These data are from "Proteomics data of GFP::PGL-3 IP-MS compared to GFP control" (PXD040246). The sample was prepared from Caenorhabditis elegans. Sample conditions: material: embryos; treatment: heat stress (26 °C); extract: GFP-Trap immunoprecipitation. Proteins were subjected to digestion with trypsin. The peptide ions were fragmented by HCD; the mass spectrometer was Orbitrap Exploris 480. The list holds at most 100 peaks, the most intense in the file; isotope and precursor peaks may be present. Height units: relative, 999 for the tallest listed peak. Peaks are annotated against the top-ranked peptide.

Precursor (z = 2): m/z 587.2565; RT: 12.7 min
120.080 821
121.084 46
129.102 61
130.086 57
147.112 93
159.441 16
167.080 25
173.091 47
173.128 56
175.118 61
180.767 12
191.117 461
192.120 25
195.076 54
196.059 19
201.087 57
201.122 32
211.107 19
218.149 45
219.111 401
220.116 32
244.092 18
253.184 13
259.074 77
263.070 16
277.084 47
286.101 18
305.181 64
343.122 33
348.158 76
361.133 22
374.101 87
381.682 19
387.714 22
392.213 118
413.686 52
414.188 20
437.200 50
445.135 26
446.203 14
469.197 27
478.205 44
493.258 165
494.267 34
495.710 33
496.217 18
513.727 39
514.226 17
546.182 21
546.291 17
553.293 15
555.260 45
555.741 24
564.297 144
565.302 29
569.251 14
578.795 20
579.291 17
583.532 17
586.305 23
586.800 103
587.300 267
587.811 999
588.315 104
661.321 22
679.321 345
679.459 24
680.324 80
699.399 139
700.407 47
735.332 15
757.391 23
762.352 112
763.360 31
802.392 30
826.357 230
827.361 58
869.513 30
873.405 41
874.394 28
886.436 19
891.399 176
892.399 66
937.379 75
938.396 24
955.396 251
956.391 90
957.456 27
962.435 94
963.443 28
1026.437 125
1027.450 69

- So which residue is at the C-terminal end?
  Lysine, K.

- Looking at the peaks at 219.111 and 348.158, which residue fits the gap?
  The difference is 129.047, which corresponds to glutamate (E), residue mass 129.043.

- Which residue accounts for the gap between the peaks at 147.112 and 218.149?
  The gap equals 71.037 and corresponds to alanine (A), which has a residue mass of 71.037.

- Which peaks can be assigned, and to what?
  [(120.080, "immonium F"), (121.084, "immonium F iso1"), (129.102, "y1-H2O"), (130.086, "y1-NH3"), (147.112, "y1"), (173.091, "int AT"), (191.117, "a2"), (192.120, "a2 iso1"), (201.087, "int AE"), (201.122, "y2-NH3"), (218.149, "y2"), (219.111, "b2"), (220.116, "b2 iso1"), (259.074, "int EM[Oxidation]-H2O"), (263.070, "int M[Oxidation]D"), (277.084, "int EM[Oxidation]"), (305.181, "y3"), (348.158, "b3"), (381.682, "y8-CH4SO^2"), (392.213, "y4"), (413.686, "y8^2"), (414.188, "y8^2 iso1"), (446.203, "y9-CH4SO^2"), (469.197, "y9-H2O^2"), (478.205, "y9^2"), (493.258, "y5"), (494.267, "y5 iso1"), (513.727, "y10^2"), (514.226, "y10^2 iso1"), (546.291, "y6-H2O"), (555.260, "parent-CH4SO^2"), (564.297, "y6"), (565.302, "y6 iso1"), (661.321, "y7-H2O"), (679.321, "y7"), (680.324, "y7 iso1"), (826.357, "y8"), (827.361, "y8 iso1"), (891.399, "y9-CH4SO"), (892.399, "y9-CH4SO iso1"), (937.379, "y9-H2O"), (955.396, "y9"), (956.391, "y9 iso1"), (962.435, "y10-CH4SO"), (963.443, "y10-CH4SO iso1"), (1026.437, "y10")]

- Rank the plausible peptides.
  FAEM[Oxidation]DATSSAK
Est. probability: 99%

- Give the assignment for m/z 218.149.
  The peak at m/z 218.149 is y2: the last 2 residues (AK), charge 1+.

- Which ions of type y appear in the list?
  y1, y2, y3, y4, y5, y6, y7, y8, y9 and y10.

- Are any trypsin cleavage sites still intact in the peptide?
  There are none.

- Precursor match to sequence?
  Against the calculated m/z of 587.2583, the error is -3.0 ppm.